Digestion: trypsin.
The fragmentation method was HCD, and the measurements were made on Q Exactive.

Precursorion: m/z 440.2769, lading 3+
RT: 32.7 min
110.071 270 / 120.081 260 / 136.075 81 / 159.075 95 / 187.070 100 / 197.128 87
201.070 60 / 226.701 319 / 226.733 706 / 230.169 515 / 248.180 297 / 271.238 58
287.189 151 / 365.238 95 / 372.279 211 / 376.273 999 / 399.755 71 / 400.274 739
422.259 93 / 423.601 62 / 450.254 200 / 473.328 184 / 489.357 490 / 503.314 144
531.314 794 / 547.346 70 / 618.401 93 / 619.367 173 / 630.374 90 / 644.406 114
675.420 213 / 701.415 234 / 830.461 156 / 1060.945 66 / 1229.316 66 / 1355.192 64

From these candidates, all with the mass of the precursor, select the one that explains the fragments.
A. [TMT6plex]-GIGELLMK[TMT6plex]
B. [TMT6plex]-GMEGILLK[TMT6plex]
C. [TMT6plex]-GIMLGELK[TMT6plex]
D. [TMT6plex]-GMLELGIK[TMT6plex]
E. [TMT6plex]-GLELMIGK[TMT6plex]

C. How many b and y ions match? 3 for A, 4 for B, 9 for C, 5 for D and 3 for E.

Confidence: 0.99
Matched peaks:
159.075	int. GE-CO
187.070	int. GE
230.169	tag ion
287.189	b1+
372.279	a2+
376.273	y1+
400.274	b2+
489.357	y2+
503.314	a3+
531.314	b3+
618.401	y3+
675.420	y4+
701.415	b5+
830.461	b6+